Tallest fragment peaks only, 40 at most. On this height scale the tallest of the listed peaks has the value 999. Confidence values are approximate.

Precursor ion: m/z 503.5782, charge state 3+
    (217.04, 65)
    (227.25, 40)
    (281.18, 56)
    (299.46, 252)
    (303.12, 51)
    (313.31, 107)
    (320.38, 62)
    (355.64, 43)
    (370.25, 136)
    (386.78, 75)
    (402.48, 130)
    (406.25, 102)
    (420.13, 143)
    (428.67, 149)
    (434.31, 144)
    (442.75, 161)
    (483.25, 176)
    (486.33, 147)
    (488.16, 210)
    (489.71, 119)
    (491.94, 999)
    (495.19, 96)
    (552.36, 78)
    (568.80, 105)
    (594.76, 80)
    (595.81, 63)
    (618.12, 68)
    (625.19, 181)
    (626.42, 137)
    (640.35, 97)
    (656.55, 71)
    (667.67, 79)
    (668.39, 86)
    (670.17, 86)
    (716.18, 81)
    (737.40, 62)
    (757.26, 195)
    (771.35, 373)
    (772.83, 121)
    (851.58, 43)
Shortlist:
- RSEDHLTE(+14.02)SHQR, 90%
Mods: methylation on E8
Formula: C60H97N23O23
Monoisotopic mass: 1507.7128 Da
Matched intensity: 46%
Backbone bonds with an ion: 7 of 11
Source protein: Zinc finger transcription factor Trps1 (TRPS1, Q9UHF7)
Location: 983-994
Order not fixed by the main ion series: R1-E3, S9-H10, Q11-R12
Assigned peaks: 491.94 [b8^2+]; 771.35 [y6]; 488.16 [b4]; 625.19 [b5]; 442.75 [y7^2+]; 420.13 [b7^2+]; 313.31 [b5^2+]; 568.80 [y9^2+]; 670.17 [y5]; 594.76 [b10-H2O^2+]; 303.12 [y2]

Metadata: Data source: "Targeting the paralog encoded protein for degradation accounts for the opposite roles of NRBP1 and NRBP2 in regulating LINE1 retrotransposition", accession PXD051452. The material is from Homo sapiens. Recorded for this sample: strain: MCF-7; material: cells; extract: immunoprecipitate, in-gel trypsin digest. The proteins had been digested by trypsin. The fragment scans are low resolution (about ±0.5 m/z).